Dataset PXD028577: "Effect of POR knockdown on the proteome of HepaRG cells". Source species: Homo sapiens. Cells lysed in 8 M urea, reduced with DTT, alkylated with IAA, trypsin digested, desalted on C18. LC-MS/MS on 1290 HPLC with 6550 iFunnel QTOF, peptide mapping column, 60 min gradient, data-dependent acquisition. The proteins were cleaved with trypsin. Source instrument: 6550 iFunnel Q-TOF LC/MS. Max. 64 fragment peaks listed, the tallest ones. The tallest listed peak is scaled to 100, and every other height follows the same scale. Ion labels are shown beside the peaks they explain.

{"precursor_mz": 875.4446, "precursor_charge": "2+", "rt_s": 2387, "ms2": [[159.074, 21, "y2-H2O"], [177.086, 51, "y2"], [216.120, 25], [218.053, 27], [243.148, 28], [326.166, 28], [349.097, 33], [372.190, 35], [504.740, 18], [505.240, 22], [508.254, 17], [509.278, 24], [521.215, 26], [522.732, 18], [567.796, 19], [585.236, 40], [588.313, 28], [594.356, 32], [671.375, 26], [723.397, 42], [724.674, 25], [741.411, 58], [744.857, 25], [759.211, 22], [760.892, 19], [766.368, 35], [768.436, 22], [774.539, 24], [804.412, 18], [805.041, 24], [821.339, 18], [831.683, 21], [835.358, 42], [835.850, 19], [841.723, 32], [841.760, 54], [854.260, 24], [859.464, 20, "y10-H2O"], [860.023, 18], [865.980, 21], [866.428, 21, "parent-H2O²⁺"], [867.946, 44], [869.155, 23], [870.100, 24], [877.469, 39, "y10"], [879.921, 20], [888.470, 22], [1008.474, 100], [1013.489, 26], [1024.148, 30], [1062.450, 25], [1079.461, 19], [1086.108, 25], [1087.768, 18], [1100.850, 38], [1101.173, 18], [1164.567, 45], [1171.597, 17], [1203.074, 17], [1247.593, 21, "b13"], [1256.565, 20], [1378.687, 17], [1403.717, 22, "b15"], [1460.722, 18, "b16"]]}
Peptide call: VTPGSTC[+57.0215]AVFGLGGVGLSA, fair
Observed mass: 1748.875 Da